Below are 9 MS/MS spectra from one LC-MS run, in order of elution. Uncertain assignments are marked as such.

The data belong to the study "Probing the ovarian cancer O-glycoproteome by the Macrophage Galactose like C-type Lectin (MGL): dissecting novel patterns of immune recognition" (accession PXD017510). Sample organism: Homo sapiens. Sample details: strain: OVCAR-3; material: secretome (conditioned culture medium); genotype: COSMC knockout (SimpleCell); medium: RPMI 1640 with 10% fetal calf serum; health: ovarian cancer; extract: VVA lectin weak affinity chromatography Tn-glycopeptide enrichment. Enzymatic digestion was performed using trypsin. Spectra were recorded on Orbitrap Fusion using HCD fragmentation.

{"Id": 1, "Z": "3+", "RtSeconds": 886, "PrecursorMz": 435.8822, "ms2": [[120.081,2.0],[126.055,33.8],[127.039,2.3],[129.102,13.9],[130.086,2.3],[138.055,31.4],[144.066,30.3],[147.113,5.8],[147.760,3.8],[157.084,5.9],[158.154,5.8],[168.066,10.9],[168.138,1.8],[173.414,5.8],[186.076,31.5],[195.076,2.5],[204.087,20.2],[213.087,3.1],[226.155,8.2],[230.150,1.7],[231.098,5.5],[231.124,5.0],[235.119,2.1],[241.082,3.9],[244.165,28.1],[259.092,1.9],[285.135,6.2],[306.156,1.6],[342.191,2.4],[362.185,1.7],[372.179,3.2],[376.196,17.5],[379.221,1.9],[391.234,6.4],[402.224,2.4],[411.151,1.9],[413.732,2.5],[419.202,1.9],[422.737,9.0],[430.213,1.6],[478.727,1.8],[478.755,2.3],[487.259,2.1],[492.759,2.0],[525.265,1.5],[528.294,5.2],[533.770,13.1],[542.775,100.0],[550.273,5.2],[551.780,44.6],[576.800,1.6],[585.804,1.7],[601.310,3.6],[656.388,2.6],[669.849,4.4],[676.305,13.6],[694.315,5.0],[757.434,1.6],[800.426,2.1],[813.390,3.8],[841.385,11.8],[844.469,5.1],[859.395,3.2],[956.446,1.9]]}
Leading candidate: EESTKHFPK with O-linked sugar of composition HexNAc1 (+203.079 Da); the site is not settled
Match probability: 90%
Observed mass: 1304.625 Da
Annotation:
120.081,imm F
129.102,y1-H2O+
130.086,y1-NH3+
138.055,HexNAc fragment
144.066,HexNAc fragment
147.113,y1+
168.066,HexNAc-2H2O
186.076,HexNAc-H2O
204.087,HexNAc
226.155,y2-H2O+
230.150,internal TK
231.098,a2+
241.082,b2-H2O+
244.165,y2+
259.092,b2+
285.135,internal HF
379.221,y6++
391.234,y3+
413.732,y7-H2O++
422.737,y7++
478.727,b8++
487.259,y8++
528.294,y4+
551.780,Y0++
656.388,y5+
694.315,b6-H2O+
757.434,y6+
841.385,b7-H2O+
844.469,y7+
859.395,b7+
956.446,b8+

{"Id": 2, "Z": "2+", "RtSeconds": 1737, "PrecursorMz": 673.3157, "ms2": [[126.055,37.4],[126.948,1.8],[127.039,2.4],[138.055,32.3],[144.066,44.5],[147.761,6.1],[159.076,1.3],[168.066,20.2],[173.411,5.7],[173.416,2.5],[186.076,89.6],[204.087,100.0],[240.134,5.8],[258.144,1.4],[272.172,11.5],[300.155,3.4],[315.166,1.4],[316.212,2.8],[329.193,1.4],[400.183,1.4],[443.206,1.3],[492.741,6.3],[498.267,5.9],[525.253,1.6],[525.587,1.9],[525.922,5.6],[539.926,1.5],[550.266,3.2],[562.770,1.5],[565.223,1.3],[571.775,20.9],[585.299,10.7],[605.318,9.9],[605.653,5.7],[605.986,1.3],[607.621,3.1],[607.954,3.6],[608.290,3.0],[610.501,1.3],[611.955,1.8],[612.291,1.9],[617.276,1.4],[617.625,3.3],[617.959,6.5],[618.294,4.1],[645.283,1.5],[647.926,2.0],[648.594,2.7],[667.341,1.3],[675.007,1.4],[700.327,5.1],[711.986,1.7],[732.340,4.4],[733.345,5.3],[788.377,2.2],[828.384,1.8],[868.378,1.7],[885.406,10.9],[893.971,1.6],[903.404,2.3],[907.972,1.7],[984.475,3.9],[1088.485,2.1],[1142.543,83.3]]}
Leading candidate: ASVGQDSPEPR plus O-linked sugar of composition HexNAc1 (+203.079 Da), site not determined
Match probability: 90%
Observed mass: 1344.617 Da
Annotation:
138.055,HexNAc fragment
144.066,HexNAc fragment
159.076,b2+
168.066,HexNAc-2H2O
186.076,HexNAc-H2O
204.087,HexNAc
240.134,b3-H2O+
258.144,b3+
272.172,y2+
315.166,b4+
400.183,internal VGQD
443.206,y8++
492.741,y9++
498.267,y4+
571.775,Y0++
585.299,y5+
645.283,b7+
700.327,y6+
828.384,y7+
868.378,y8-NH3+
885.406,y8+
984.475,y9+
1142.543,Y0+

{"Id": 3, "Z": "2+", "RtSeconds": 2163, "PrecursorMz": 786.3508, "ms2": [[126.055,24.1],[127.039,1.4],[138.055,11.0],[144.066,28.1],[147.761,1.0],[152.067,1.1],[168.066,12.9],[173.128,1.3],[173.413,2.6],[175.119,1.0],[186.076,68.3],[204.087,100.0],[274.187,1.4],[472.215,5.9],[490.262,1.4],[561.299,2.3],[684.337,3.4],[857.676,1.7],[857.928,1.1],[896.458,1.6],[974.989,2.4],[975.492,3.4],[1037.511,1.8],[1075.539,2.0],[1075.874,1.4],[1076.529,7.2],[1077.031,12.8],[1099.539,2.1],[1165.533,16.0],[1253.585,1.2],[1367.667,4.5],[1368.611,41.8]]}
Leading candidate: DTDSSVASEVR with O-linked sugar of composition HexNAc2 (+406.159 Da); the site is not settled
Match probability: 90%
Observed mass: 1570.687 Da
Annotation:
138.055,HexNAc fragment
144.066,HexNAc fragment
168.066,HexNAc-2H2O
175.119,y1+
186.076,HexNAc-H2O
204.087,HexNAc
274.187,y2+
490.262,y4+
561.299,y5+
1165.533,Y0+
1368.611,Y1+

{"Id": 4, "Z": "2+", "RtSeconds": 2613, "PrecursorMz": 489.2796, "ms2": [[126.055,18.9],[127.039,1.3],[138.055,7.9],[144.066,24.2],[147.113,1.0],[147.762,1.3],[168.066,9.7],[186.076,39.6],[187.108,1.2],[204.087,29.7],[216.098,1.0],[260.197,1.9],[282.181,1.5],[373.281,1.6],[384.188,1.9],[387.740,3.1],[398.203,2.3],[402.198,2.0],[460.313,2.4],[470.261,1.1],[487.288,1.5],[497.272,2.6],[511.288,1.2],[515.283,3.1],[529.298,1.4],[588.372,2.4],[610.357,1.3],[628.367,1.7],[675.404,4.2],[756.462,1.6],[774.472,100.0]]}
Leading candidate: VSQSLLK + O-linked sugar of composition HexNAc1 (+203.079 Da) (site open)
Match probability: 90%
Observed mass: 976.545 Da
Annotation:
138.055,HexNAc fragment
144.066,HexNAc fragment
147.113,y1+
168.066,HexNAc-2H2O
186.076,HexNAc-H2O
187.108,b2+
204.087,HexNAc
216.098,internal SQ
260.197,y2+
373.281,y3+
384.188,b4-H2O+
387.740,Y0++
402.198,b4+
460.313,y4+
487.288,a5+
497.272,b5-H2O+
515.283,b5+
588.372,y5+
610.357,b6-H2O+
628.367,b6+
675.404,y6+
774.472,Y0+

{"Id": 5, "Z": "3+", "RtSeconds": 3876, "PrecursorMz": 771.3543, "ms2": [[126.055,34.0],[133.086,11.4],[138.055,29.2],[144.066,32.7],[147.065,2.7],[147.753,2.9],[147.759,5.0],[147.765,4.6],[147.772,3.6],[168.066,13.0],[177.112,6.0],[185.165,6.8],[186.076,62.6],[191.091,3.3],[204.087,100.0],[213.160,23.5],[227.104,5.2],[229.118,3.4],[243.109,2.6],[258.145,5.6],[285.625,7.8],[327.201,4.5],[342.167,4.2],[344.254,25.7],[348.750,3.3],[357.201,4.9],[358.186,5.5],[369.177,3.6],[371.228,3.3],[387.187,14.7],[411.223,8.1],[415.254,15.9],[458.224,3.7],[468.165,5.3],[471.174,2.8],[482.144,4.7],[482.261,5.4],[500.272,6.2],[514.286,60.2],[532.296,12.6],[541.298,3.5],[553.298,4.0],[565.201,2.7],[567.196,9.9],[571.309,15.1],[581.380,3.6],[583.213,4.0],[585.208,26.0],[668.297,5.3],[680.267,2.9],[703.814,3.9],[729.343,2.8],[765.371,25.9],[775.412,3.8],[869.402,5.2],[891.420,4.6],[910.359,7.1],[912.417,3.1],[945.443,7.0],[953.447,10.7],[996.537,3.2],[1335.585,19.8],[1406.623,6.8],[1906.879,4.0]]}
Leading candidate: unassigned
Observed mass: 2311.041 Da

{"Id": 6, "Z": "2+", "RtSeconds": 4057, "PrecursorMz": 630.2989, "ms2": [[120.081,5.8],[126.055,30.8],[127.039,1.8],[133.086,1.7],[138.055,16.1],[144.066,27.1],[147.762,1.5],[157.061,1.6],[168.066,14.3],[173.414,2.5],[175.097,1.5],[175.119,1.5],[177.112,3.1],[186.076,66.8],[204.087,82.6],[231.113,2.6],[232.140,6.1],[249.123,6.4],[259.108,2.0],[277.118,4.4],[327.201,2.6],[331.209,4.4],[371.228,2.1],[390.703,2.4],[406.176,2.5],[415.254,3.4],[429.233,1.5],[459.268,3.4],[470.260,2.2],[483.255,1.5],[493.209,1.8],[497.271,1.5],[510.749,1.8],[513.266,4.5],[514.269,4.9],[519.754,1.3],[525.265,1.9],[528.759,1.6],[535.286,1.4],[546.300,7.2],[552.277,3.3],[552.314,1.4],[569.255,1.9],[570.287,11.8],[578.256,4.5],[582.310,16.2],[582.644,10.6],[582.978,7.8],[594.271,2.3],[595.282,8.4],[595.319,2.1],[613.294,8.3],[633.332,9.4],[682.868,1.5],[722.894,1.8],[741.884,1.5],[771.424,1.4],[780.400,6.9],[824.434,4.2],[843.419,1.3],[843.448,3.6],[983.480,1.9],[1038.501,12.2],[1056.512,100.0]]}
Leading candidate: EFFSSQVGR, carrying O-linked sugar of composition HexNAc1 (+203.079 Da) at an undetermined site
Match probability: 90%
Observed mass: 1258.583 Da
Annotation:
120.081,imm F
138.055,HexNAc fragment
144.066,HexNAc fragment
168.066,HexNAc-2H2O
175.119,y1+
186.076,HexNAc-H2O
204.087,HexNAc
232.140,y2+
249.123,a2+
259.108,b2-H2O+
277.118,b2+
331.209,y3+
390.703,y7++
406.176,b3-H2O+
459.268,y4+
493.209,b4-H2O+
528.759,Y0++
546.300,y5+
633.332,y6+
780.400,y7+
1056.512,Y0+

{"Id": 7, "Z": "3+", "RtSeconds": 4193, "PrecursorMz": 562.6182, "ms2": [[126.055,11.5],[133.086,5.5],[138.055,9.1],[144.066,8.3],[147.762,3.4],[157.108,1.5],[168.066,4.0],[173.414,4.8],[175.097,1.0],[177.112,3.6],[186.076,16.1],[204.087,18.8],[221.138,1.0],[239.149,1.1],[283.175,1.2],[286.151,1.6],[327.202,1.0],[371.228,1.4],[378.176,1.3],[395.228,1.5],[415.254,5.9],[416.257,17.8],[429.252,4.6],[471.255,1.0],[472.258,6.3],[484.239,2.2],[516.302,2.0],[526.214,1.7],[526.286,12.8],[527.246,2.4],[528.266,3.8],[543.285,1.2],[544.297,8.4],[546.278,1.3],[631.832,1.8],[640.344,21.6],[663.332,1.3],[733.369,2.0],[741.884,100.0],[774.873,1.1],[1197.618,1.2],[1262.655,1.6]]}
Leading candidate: no reliable match
Observed mass: 1684.833 Da

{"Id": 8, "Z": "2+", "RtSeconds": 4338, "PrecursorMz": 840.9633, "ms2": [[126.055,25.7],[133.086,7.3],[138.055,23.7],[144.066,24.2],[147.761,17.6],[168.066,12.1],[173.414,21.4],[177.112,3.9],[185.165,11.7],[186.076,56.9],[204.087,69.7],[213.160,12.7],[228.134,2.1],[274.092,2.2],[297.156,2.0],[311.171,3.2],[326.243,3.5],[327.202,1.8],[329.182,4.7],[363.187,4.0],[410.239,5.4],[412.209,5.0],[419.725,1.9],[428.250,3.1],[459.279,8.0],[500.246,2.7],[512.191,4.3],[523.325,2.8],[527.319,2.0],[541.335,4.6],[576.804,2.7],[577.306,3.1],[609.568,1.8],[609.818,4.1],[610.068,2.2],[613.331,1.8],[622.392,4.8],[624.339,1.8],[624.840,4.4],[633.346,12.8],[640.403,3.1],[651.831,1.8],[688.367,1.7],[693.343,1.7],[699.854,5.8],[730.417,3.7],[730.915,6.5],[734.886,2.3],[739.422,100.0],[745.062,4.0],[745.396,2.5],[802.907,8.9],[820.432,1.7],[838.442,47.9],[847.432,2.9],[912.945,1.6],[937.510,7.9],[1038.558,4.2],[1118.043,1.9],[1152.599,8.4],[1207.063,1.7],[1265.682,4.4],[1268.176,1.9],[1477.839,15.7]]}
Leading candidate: IVINTVPQLHSEK and O-linked sugar of composition HexNAc1 (+203.079 Da), position not fixed by the fragments
Match probability: 90%
Observed mass: 1679.912 Da
Annotation:
138.055,HexNAc fragment
144.066,HexNAc fragment
168.066,HexNAc-2H2O
185.165,a2+
186.076,HexNAc-H2O
204.087,HexNAc
213.160,b2+
228.134,internal IN
311.171,internal INT-H2O
326.243,b3+
327.202,internal VIN
329.182,internal INT
363.187,y3+
419.725,y7++
428.250,internal VINT
500.246,y4+
523.325,b5-H2O+
541.335,b5+
576.804,y10++
577.306,y10++ isotope
613.331,y5+
622.392,b6-H2O+
624.339,y11-H2O++
633.346,y11++
640.403,b6+
739.422,Y0++
820.432,y7-H2O+
838.442,y7+
937.510,y8+
1038.558,y9+
1152.599,y10+
1265.682,y11+
1477.839,Y0+

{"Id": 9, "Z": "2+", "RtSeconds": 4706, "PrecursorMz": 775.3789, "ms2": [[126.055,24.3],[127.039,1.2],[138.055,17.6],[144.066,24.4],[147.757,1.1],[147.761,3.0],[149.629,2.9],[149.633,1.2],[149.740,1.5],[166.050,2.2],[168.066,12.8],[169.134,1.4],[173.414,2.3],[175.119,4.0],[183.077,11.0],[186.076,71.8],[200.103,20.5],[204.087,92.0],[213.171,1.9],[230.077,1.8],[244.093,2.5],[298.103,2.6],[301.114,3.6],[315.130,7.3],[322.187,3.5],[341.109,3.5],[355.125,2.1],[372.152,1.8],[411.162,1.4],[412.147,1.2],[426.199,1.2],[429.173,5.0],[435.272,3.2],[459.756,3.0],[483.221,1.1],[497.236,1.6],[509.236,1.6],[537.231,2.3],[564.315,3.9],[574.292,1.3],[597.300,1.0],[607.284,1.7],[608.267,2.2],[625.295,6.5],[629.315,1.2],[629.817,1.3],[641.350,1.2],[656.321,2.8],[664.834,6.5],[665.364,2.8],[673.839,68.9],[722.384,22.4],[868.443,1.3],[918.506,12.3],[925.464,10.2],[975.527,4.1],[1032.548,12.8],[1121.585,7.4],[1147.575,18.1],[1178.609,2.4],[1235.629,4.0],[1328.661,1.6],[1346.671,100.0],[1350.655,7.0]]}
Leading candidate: AQDGGPVGT(+203.08)ELFR
Match probability: 90%
Formula: C66H104N18O25
Precursor mass error: +0.8 ppm
Observed mass: 1548.743 Da
Order not fixed by the main ion series: A1-Q2, P6-V7
Annotation:
138.055,HexNAc fragment
144.066,HexNAc fragment
168.066,HexNAc-2H2O
175.119,y1+
183.077,b2-NH3+
186.076,HexNAc-H2O
200.103,b2+
204.087,HexNAc
230.077,internal DGG
244.093,internal QD
298.103,b3-NH3+
301.114,internal QDG
315.130,b3+
322.187,y2+
355.125,b4-NH3+
372.152,b4+
411.162,b5-H2O+
412.147,b5-NH3+
429.173,b5+
435.272,y3+
459.756,y8++
564.315,y4+
574.292,y11++
597.300,a7+
607.284,b7-H2O+
608.267,b7-NH3+
625.295,b7+
629.315,y12-H2O++
629.817,y12-H2O++ isotope
665.364,y5+
673.839,Y0++
722.384,y6+
918.506,y8+
975.527,y9+
1032.548,y10+
1147.575,y11+
1346.671,Y0+